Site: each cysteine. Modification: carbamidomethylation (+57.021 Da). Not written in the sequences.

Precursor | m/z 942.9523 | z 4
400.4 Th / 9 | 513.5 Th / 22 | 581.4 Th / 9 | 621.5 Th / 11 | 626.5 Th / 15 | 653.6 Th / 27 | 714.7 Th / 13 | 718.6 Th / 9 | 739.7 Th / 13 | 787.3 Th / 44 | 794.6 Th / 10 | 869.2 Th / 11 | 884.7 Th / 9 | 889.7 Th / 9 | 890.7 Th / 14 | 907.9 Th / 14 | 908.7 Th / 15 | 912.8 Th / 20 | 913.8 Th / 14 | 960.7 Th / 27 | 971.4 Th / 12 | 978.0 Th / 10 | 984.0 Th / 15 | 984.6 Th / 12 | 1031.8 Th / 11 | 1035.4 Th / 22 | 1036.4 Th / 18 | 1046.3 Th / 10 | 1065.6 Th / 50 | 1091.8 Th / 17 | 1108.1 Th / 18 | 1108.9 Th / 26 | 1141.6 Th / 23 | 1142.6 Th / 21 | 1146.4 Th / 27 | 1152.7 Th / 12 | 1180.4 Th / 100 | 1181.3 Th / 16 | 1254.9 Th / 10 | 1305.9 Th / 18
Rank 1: FGELEGWAPSHYLVLDEN(+0.98)EQPDPSGKELDTVPAK
Probability correct: 0.50
Other candidates: FGELEGWAPSHYLVLDENEQ(+0.98)PDPSGKELDTVPAK (0.25); anything else (0.25)
Localization is not certain.
Neutral mass: 3767.780 Da
Fragment assignments, taking the likeliest candidate: 1065.6 y29^3, 960.7 y26^3 or b26-H2O^3, 1141.6 y21^2, 1035.4 y19^2, 907.9 b16^2, 621.5 y12^2, 978.0 y18^2

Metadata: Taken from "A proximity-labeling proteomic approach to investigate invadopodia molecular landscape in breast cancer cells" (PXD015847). Organism(s): Homo sapiens. The sample: strain: MDA-MB-231; material: cells; extract: avidin pulldown of biotinylated proteins. The protease used was trypsin. The mass spectrometer used for acquisition was LTQ Orbitrap Velos. The fragment scans are low resolution (about ±0.5 m/z).